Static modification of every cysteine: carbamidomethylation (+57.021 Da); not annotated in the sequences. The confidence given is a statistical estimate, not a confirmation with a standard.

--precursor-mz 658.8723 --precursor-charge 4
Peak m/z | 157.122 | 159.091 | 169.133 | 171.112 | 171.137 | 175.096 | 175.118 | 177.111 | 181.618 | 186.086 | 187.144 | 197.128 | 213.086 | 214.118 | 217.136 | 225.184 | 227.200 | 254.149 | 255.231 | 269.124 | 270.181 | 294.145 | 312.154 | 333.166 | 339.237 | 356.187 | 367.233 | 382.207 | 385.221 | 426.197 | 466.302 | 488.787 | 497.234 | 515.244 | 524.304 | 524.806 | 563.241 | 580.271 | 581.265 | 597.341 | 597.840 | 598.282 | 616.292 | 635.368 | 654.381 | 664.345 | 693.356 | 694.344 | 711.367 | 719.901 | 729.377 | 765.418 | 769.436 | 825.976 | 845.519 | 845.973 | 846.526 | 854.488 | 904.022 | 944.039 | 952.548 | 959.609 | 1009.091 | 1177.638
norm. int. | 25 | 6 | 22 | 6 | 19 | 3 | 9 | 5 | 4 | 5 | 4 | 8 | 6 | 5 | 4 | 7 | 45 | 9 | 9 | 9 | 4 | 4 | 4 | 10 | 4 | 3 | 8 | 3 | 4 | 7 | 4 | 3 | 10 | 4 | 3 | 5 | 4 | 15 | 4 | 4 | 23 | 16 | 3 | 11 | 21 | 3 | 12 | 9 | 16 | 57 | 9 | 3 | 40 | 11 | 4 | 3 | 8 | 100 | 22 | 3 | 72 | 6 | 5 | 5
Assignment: ETVNATLPVGLVMIFAIQEFKRR, high, 99%
Calculated mass: 2631.4571 Da
Explained intensity: 69%
Backbone bonds with an ion: 13 of 22
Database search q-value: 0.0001
Precursor neutral mass: 2631.460 Da
Order not shown by the fragments: E1-A5, I17-R22
Annotation:
- y1, 175.12
- y7 2+, 488.79
- y8 2+, 524.30
- y9 2+, 597.84
- y10 2+, 654.38
- y11 2+, 719.90
- y12 2+, 769.44
- y13 2+, 825.98
- y14 2+, 854.49
- y15 2+, 904.02
- y16 2+, 952.55
- y16 3+, 635.37
- y17 2+, 1009.09
- b5, 515.24
- b6, 616.29
- b7, 729.38
- y14-NH3 2+, 845.97
- y16-NH3 2+, 944.04
- b2-H2O, 213.09
- b3-H2O, 312.15
- b4-H2O, 426.20
- b5-H2O, 497.23
- b6-H2O, 598.28
- b7-H2O, 711.37
- b12-NH3, 1177.64
- int PV-CO, 169.13
- int GL, 171.11
- int NA, 186.09
- int PV, 197.13
- int VN, 214.12
- int PVG, 254.15
- int VGL, 270.18
- int LPVG, 367.23
- int PVGLV, 466.30
- int PVGLVM, 597.34

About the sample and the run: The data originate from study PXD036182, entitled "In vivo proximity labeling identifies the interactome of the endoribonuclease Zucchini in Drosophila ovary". The material is from Drosophila melanogaster. Conditions of this sample: material: ovary; genotype: transgenic Zucchini-TurboID; treatment: bait: Zucchini-TurboID; extract: streptavidin-enriched biotinylated peptides. Proteins were digested with trypsin. Instrument = Orbitrap Eclipse; fragmentation = HCD.